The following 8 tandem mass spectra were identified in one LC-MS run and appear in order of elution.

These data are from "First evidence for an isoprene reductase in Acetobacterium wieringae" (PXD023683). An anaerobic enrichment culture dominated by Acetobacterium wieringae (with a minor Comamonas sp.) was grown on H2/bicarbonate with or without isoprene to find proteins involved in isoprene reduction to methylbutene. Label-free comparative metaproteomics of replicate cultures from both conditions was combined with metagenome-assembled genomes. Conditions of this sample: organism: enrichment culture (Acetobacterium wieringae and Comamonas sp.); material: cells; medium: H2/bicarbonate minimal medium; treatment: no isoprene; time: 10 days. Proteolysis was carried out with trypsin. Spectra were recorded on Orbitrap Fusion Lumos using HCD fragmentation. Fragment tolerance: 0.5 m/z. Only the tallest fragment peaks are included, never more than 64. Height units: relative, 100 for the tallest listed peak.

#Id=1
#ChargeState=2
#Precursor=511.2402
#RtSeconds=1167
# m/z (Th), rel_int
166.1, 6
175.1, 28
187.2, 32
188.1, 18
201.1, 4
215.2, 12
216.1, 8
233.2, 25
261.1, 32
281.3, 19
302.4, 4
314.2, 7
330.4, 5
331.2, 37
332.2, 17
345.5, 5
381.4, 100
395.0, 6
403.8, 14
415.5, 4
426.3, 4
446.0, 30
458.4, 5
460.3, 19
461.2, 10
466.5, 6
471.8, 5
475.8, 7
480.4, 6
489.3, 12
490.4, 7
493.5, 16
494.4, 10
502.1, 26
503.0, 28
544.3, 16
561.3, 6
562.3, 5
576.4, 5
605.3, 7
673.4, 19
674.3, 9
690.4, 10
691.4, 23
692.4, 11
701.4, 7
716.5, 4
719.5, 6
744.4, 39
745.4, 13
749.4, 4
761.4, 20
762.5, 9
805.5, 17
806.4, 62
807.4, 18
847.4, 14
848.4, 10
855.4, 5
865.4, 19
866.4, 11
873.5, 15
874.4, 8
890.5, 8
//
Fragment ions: 175.1 (y1), 331.2 (y2), 460.3 (y3), 561.3 (y4), 281.3 (y4(2+)), 690.4 (y5), 761.4 (y6), 381.4 (y6(2+)), 890.5 (y7), 446.0 (y7(2+)), 261.1 (b2), 332.2 (b3), 691.4 (b6), 847.4 (b7), 744.4 (y6-NH3), 233.2 (a2), 544.3 (y4-NH3 or b5-H2O), 673.4 (y5-NH3 or b6-H2O), 692.4 (b6 iso1), 745.4 (y6-NH3 iso1), 762.5 (y6 iso1), 848.4 (b7 iso1)
Putative IDs:
1. MEAETERR (0.99)
PTMs: none
Molecular formula: C39H68N14O16S
Bond coverage: 7 of 7
Measured neutral mass: 1020.466 Da
Residues the ladder does not order: none

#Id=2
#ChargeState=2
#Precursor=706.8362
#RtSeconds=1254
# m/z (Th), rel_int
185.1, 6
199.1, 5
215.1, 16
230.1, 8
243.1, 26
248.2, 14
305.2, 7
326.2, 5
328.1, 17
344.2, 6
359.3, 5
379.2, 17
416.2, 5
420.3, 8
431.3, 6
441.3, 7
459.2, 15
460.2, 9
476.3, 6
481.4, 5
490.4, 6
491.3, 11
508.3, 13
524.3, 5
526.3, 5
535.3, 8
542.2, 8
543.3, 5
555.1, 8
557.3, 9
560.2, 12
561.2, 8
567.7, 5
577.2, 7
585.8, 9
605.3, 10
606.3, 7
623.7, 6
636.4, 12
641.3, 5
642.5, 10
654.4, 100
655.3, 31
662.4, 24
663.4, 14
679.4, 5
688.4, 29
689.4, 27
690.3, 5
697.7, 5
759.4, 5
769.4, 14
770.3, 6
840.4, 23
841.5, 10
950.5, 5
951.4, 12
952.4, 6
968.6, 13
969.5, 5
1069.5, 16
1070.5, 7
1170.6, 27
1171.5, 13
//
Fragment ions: 248.2 (y2), 305.2 (y3), 420.3 (y4), 557.3 (y5), 654.4 (y6), 769.4 (y7), 840.4 (y8), 968.6 (y9), 1069.5 (y10), 535.3 (y10(2+)), 1170.6 (y11), 585.8 (y11(2+)), 243.1 (b2), 344.2 (b3), 759.4 (b7), 230.1 (y2-H2O), 636.4 (y6-H2O), 950.5 (y9-H2O), 951.4 (y9-NH3), 326.2 (b3-H2O), 215.1 (a2), 655.3 (y6 iso1), 770.3 (y7 iso1), 841.5 (y8 iso1), 952.4 (y9-NH3 iso1), 969.5 (y9 iso1), 1070.5 (y10 iso1), 1171.5 (y11 iso1)
Putative IDs:
1. IETTQADPHDGTK (0.99)
PTMs: none
Molecular formula: C58H93N17O24
Bond coverage: 10 of 12
Measured neutral mass: 1411.658 Da
Residues the ladder does not order: I1-E2, T12-K13

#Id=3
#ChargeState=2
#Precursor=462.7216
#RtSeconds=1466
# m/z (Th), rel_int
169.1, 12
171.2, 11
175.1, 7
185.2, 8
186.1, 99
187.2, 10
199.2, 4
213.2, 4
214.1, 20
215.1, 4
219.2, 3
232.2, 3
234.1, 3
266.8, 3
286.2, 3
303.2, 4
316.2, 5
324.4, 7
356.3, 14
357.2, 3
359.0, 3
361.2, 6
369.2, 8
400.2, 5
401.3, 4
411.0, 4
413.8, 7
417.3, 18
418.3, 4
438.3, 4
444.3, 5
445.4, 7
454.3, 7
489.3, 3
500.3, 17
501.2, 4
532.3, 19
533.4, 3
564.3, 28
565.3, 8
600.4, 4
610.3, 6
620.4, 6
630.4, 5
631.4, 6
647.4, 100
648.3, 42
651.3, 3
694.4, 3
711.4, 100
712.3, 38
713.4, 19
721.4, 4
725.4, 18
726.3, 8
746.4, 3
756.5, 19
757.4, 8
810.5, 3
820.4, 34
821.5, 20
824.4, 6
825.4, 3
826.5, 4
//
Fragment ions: 175.1 (y1), 303.2 (y2), 417.3 (y3), 564.3 (y4), 711.4 (y5), 356.3 (y5(2+)), 810.5 (y6), 214.1 (b2), 361.2 (b3), 286.2 (y2-NH3), 400.2 (y3-NH3), 694.4 (y5-NH3), 186.1 (a2), 418.3 (y3 iso1), 565.3 (y4 iso1), 712.3 (y5 iso1)
Putative IDs:
1. NVFM(ox)NQR (0.99)
PTMs: oxidation on M4
Molecular formula: C38H61N13O12S
Bond coverage: 6 of 6
Measured neutral mass: 923.429 Da
Residues the ladder does not order: none

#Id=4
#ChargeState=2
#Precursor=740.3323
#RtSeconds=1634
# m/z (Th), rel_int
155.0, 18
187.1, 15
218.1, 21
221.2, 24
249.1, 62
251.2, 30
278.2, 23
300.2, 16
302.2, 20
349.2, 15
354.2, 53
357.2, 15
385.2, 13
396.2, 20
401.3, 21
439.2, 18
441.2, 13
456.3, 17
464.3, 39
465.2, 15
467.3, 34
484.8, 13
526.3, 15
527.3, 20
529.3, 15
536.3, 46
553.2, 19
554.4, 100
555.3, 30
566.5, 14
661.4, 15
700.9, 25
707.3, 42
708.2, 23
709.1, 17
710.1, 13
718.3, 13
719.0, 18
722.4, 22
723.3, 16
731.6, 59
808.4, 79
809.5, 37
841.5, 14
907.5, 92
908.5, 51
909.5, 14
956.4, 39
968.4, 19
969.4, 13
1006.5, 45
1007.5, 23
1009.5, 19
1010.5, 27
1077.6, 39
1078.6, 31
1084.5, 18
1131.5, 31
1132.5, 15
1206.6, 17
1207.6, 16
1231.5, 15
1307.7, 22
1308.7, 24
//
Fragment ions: 218.1 (y2), 349.2 (y3), 841.5 (y7), 956.4 (y8), 1084.5 (y9), 1231.5 (y10), 249.1 (b2), 396.2 (b3), 968.4 (b8), 484.8 (b8(2+)), 1131.5 (b9), 221.2 (a2), 731.6 (p-H2O(2+)), 969.4 (b8 iso1), 1132.5 (b9 iso1)
Putative IDs:
1. (pyro)-QHFKDEEAYMAK (0.99)
PTMs: cyclisation to pyroglutamate on the N-terminus
Molecular formula: C66H94N16O21S
Bond coverage: 7 of 11
Measured neutral mass: 1478.650 Da
Residues the ladder does not order: Q1-H2, E6-A8, A11-K12

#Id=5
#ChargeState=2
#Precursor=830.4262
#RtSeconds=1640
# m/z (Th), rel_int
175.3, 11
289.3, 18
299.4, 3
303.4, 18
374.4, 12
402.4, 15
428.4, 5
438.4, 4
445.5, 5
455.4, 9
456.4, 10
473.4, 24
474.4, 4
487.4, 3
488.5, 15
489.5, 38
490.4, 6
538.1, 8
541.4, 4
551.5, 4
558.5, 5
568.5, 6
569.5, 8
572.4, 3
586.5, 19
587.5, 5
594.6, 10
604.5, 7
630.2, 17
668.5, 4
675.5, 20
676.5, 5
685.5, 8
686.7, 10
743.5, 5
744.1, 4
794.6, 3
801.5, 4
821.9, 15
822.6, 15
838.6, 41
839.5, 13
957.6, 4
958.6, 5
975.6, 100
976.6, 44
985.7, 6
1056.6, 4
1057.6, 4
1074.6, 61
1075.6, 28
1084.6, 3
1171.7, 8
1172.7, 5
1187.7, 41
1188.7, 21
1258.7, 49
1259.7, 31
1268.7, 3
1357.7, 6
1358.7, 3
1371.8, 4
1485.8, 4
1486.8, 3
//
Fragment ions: 303.4 (y2), 489.5 (y4), 604.5 (y5), 675.5 (y6), 838.6 (y7), 975.6 (y8), 488.5 (y8(2+)), 1074.6 (y9), 538.1 (y9(2+)), 1187.7 (y10), 594.6 (y10(2+)), 1258.7 (y11), 630.2 (y11(2+)), 1371.8 (y12), 686.7 (y12(2+)), 289.3 (b3), 402.4 (b4), 473.4 (b5), 586.5 (b6), 685.5 (b7), 822.6 (b8), 985.7 (b9), 1171.7 (b11), 1357.7 (b13), 957.6 (y8-H2O), 958.6 (y8-NH3), 1057.6 (y9-NH3), 455.4 (b5-H2O), 456.4 (b5-NH3), 568.5 (b6-H2O), 569.5 (b6-NH3), 668.5 (b7-NH3), 374.4 (a4), 445.5 (a5), 558.5 (a6), 794.6 (a8), 175.3 (y1 or b2), 821.9 (p-H2O(2+)), 474.4 (b5 iso1), 490.4 (y4 iso1), 676.5 (y6 iso1), 839.5 (y7 iso1), 976.6 (y8 iso1), 1075.6 (y9 iso1), 1172.7 (b11 iso1), 1188.7 (y10 iso1), 1259.7 (y11 iso1), 1358.7 (b13 iso1)
Putative IDs:
1. SSNIALVHYADGEKR (0.99)
PTMs: none
Molecular formula: C71H114N22O24
Bond coverage: 10 of 14
Measured neutral mass: 1658.838 Da
Residues the ladder does not order: S1-N3, G12-E13, K14-R15

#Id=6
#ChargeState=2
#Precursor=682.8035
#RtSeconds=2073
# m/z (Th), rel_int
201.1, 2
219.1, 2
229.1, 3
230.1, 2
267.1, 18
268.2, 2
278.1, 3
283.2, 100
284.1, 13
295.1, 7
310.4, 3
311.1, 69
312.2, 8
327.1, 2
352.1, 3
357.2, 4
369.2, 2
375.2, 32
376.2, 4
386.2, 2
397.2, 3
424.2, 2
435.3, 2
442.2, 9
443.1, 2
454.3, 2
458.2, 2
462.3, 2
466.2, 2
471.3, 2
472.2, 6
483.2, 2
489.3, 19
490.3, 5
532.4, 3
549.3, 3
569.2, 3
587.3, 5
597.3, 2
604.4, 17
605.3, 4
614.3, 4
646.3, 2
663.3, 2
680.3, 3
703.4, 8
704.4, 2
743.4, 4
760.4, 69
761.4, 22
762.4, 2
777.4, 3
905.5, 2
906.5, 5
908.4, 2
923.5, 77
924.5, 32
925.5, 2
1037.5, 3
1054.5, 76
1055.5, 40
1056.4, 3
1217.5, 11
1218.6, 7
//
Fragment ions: 278.1 (y2), 375.2 (y3), 489.3 (y4), 604.4 (y5), 703.4 (y6), 760.4 (y7), 923.5 (y8), 1054.5 (y9), 1217.5 (y10), 311.1 (b2), 442.2 (b3), 605.3 (b4), 761.4 (b6), 1218.6 (b10), 357.2 (y3-H2O), 471.3 (y4-H2O), 472.2 (y4-NH3), 905.5 (y8-H2O), 906.5 (y8-NH3), 1037.5 (y9-NH3), 424.2 (b3-H2O), 283.2 (a2), 376.2 (y3 iso1), 443.1 (b3 iso1), 490.3 (y4 iso1), 704.4 (y6 iso1), 762.4 (b6 iso1), 924.5 (y8 iso1), 1055.5 (y9 iso1)
Putative IDs:
1. FYMYGVDNPMK (0.99)
PTMs: none
Molecular formula: C63H89N13O17S2
Bond coverage: 10 of 10
Measured neutral mass: 1363.592 Da
Residues the ladder does not order: none

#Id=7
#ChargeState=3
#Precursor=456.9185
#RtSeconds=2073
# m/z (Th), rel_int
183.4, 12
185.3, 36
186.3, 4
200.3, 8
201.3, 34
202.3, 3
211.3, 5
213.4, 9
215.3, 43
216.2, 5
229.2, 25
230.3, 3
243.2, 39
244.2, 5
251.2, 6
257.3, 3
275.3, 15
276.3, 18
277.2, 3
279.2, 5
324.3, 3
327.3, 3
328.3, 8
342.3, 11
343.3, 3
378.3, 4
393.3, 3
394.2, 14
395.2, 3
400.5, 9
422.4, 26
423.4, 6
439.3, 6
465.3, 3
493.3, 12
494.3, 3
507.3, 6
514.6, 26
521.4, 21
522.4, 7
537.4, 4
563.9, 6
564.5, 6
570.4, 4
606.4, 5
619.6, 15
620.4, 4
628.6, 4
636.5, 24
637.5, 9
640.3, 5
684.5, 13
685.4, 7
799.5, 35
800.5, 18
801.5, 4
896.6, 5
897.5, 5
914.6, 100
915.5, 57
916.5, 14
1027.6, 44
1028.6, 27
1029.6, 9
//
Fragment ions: 275.3 (y2), 422.4 (y3), 521.4 (y4), 636.5 (y5), 799.5 (y6), 400.5 (y6(2+)), 914.6 (y7), 1027.6 (y8), 514.6 (y8(2+)), 563.9 (y9(2+)), 628.6 (y10(2+)), 243.2 (b2), 342.3 (b3), 570.4 (b5), 257.3 (y2-H2O), 896.6 (y7-H2O), 619.6 (y10-H2O(2+)), 324.3 (b3-H2O), 215.3 (a2), 423.4 (y3 iso1), 522.4 (y4 iso1), 637.5 (y5 iso1), 800.5 (y6 iso1), 915.5 (y7 iso1), 1028.6 (y8 iso1)
Putative IDs:
1. IEVIDYDVFKK (0.99)
PTMs: none
Molecular formula: C65H101N13O19
Bond coverage: 9 of 10
Measured neutral mass: 1367.734 Da
Residues the ladder does not order: none

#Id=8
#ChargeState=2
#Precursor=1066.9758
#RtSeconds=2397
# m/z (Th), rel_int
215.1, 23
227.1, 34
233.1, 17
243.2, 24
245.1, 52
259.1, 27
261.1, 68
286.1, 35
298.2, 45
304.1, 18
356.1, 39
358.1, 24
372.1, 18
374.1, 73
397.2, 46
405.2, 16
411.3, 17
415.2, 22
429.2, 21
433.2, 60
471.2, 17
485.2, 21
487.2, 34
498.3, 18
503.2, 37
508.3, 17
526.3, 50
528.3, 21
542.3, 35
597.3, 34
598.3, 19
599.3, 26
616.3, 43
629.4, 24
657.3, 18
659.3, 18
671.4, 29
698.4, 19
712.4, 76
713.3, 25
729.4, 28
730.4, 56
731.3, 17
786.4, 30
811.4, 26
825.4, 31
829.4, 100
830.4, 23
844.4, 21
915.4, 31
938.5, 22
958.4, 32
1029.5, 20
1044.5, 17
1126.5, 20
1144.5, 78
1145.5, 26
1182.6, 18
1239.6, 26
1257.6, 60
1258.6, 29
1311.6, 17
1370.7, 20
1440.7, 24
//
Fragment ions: 261.1 (y2), 233.1 (b2), 304.1 (b3), 433.2 (b4), 659.3 (b6), 730.4 (b7), 829.4 (b8), 958.4 (b9), 1029.5 (b10), 1144.5 (b11), 1257.6 (b12), 1370.7 (b13), 243.2 (y2-H2O), 372.1 (y3-H2O), 616.3 (y5-H2O), 215.1 (b2-H2O), 286.1 (b3-H2O), 415.2 (b4-H2O), 712.4 (b7-H2O), 811.4 (b8-H2O), 1126.5 (b11-H2O), 1239.6 (b12-H2O), 405.2 (a4), 713.3 (b7-H2O iso1), 731.3 (b7 iso1), 830.4 (b8 iso1), 1145.5 (b11 iso1), 1258.6 (b12 iso1)
Putative IDs:
1. MTAEPEAVEADLLEDEEIE (0.99)
PTMs: none
Molecular formula: C89H141N19O39S
Bond coverage: 12 of 18
Measured neutral mass: 2131.937 Da
Residues the ladder does not order: M1-T2, P5-E6, E14-E17, I18-E19